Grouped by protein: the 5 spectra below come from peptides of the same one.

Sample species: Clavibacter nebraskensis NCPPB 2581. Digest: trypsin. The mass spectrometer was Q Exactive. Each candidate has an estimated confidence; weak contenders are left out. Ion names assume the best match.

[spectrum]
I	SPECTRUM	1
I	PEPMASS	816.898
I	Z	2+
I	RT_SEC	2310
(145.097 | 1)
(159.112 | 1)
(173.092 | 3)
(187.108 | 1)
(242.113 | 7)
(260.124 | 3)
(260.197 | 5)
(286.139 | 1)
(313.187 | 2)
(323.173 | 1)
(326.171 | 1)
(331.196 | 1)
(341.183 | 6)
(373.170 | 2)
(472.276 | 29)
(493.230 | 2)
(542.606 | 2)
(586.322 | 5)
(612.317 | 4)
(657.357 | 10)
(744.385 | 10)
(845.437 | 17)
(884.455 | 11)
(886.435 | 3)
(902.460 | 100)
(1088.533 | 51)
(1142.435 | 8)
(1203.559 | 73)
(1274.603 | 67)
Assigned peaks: y2 +LK (260.197) | y4 +PD (472.276) | y5 +N (586.322) | y6 +A (657.357) | y7 +S (744.385) | y8 +T (845.437) | y9 +G (902.460) | y10 +W (1088.533) | y11 +D (1203.559) | y12 +A (1274.603) | b2 +TA (173.092) | b3 +S (260.124) | y9-H2O (884.455) | b3-H2O (242.113) | b4-H2O (341.183) | a2 (145.097) | int. SV-CO (159.112) | int. SV (187.108) | int. VAD (286.139) | int. PDL (326.171) | int. SVAD (373.170)
Top hit: TASVADWGTSANPDLK
Estimated probability: 99%

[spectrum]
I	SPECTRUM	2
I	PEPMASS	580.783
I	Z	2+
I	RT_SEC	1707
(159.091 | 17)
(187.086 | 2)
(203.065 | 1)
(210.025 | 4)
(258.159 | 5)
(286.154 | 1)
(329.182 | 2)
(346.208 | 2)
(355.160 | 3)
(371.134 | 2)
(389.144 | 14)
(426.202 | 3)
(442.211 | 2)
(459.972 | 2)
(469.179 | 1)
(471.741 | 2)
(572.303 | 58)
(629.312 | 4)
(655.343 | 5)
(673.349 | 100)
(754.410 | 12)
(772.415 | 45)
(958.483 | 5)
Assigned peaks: y3 +QAK (346.208) | y5 +PE (572.303) | y6 +T (673.349) | y7 +V (772.415) | b2 +SD (203.065) | b3 +W (389.144) | y3-NH3 (329.182) | y6-H2O (655.343) | y7-H2O (754.410) | b3-H2O (371.134) | int. WV-CO (258.159) | int. WV (286.154) | int. PEQ (355.160) | imm. W (159.091)
Top hit: SDWVTPEQAK
Estimated probability: 99%

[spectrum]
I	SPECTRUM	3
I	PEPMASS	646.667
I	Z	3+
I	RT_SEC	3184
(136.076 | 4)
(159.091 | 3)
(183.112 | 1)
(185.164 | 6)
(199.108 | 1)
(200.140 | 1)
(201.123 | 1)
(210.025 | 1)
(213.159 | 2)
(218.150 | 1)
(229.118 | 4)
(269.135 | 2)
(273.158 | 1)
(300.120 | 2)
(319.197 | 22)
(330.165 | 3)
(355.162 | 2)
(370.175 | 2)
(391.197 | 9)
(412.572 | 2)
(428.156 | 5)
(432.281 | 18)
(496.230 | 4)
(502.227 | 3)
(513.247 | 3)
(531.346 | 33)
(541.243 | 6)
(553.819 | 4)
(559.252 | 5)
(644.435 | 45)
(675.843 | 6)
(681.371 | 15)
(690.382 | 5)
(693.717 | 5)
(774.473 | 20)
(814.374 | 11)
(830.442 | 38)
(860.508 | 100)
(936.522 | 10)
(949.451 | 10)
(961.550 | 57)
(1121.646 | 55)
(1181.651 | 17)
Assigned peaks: y2 +AK (218.150) | y3 +T (319.197) | y4 +I (432.281) | y5 +V (531.346) | y6 +L (644.435) | y8 +SE (860.508) | y9 +T (961.550) | y11 +GY (1181.651) | y13^2 +PT (690.382) | b2 +LD (229.118) | b5 +GSW (559.252) | b8 +PTG (814.374) | y2-H2O (200.140) | y13-H2O^2 (681.371) | b4-H2O (355.162) | b5-H2O (541.243) | a2 (201.123) | int. LV-CO (185.164) | int. PT (199.108) | int. LV (213.159) | int. SEL (330.165) | imm. Y (136.076) | imm. W (159.091)
Top hit: LDGSWPTGYTSELVITAK
Estimated probability: 99%

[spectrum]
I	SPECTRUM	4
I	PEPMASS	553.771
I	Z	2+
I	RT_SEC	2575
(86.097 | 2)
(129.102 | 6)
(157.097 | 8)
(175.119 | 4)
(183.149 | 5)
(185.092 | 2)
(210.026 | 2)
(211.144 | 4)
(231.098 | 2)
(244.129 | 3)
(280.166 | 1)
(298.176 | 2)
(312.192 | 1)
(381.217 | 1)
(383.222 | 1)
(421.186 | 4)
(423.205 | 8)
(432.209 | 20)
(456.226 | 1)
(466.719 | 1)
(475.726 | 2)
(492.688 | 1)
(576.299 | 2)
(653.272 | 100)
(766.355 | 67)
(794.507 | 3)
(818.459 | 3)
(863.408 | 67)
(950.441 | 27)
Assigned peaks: y1 +R (175.119) | y3 +MD (421.186) | y5 +TM (653.272) | y6 +L (766.355) | y7 +P (863.408) | y7^2 (432.209) | y8 +S (950.441) | y8^2 (475.726) | b2 +GV (157.097) | b3 +S (244.129) | y7-H2O^2 (423.205) | y8-H2O^2 (466.719) | a2 (129.102) | int. PL-CO (183.149) | int. SP (185.092) | int. PL (211.144) | int. SPL-H2O (280.166) | int. SPL (298.176) | int. PLT (312.192) | imm. L/I (86.097)
Top hit: GVSPLTMMDR
Estimated probability: 99%

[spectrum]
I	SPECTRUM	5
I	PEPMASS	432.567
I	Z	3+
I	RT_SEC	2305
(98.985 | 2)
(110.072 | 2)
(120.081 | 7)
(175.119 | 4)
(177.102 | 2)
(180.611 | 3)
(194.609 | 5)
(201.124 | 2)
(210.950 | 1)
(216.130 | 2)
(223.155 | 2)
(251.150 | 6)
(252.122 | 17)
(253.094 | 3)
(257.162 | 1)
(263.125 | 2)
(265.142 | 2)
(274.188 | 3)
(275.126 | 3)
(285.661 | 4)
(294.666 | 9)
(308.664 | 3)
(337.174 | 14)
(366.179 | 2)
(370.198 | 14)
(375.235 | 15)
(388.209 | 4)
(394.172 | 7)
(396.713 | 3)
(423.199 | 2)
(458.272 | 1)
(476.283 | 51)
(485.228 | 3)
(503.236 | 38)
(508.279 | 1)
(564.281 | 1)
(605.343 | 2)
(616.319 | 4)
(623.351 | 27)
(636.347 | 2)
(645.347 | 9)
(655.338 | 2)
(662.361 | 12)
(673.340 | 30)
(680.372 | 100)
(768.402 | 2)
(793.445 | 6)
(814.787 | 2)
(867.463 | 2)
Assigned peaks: y1 +R (175.119) | y2 +V (274.188) | y3 +T (375.235) | y4 +T (476.283) | y5 +F (623.351) | y6 +G (680.372) | b2 +HL (251.150) | b3 +H (388.209) | b3^2 (194.609) | b4 +D (503.236) | b4^2 (252.122) | b5 +L (616.319) | b5^2 (308.664) | b6 +G (673.340) | b6^2 (337.174) | y2-NH3 (257.162) | y4-H2O (458.272) | y5-H2O (605.343) | y6-H2O (662.361) | b3-H2O (370.198) | b4-H2O (485.228) | a2 (223.155) | a6 (645.347) | int. TV (201.124) | int. HD (253.094) | int. LHD (366.179) | int. HDLG (423.199) | imm. H (110.072) | imm. F (120.081)
Top hit: HLHDLGFTTVR
Estimated probability: 99%

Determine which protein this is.
Endoglucanase (cel, A0AAI9EL30).

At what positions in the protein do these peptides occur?
HLHDLGFTTVR (93-103), TASVADWGTSANPDLK (113-128), GVSPLTMMDR (129-138), SDWVTPEQAK (367-376), LDGSWPTGYTSELVITAK (455-472).

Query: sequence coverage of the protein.
The covered part amounts to 65 of 544 residues (12%).